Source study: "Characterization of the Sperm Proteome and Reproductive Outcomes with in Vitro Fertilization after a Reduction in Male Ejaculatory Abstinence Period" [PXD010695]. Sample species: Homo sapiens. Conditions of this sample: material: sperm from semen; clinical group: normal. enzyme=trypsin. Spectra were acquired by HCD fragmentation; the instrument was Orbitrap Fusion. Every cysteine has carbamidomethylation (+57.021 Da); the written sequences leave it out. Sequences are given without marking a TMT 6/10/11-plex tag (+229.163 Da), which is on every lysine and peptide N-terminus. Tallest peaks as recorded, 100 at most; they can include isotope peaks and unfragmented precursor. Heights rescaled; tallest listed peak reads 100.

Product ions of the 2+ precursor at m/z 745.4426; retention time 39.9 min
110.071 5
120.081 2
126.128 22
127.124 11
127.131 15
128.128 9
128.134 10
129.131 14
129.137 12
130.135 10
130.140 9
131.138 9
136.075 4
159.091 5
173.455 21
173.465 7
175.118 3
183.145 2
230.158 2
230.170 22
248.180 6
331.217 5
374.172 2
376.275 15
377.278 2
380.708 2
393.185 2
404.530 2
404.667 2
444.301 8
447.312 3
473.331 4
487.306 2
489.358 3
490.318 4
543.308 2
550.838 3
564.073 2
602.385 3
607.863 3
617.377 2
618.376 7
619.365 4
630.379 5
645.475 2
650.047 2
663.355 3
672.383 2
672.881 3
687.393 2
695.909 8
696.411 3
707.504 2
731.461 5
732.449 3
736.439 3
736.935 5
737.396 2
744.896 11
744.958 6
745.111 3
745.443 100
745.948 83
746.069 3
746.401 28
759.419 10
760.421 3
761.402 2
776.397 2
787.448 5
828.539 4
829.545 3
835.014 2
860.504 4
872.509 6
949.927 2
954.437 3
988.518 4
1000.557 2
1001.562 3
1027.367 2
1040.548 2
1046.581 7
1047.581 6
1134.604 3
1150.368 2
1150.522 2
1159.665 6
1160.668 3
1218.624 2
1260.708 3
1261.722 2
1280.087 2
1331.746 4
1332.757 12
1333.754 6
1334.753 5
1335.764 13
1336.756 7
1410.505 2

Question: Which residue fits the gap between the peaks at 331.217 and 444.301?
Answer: The gap is 113.084, which matches leucine or isoleucine (L/I), residue mass 113.084.

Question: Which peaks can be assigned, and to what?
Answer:
y1+: 376.28
y2+: 490.32
y3+: 618.38
y4+: 731.46
y5+: 860.50
y6+: 1046.58
y7+: 1159.67
b1+: 331.22
b2+: 444.30
b3+: 630.38
b4+: 759.42
b5+: 872.51
b6+: 1000.56
a3+: 602.39
precursor-H2O++: 736.44
precursor++: 745.44
imm(W): 159.09
cleaved tag: 230.17
reporter ion: 126.13
reporter ion: 127.12
reporter ion: 127.13
reporter ion: 128.13
reporter ion: 128.13
reporter ion: 129.13
reporter ion: 129.14
reporter ion: 130.14
reporter ion: 130.14
reporter ion: 131.14
y1+ iso1: 377.28
precursor-H2O++ iso1: 736.94
precursor++ iso1: 745.95
b4+ iso1: 760.42
y6+ iso1: 1047.58
y7+ iso1: 1160.67

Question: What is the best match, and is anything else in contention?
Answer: TLWEIQNK
Match confidence: very high, 99%

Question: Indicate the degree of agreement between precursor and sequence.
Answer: Theory gives m/z 745.4426; the error is then 0.0 ppm.

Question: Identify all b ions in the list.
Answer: b1, b2, b3, b4, b5 and b6.

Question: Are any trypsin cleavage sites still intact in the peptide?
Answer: No, none.

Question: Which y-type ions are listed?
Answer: y1, y2, y3, y4, y5, y6 and y7.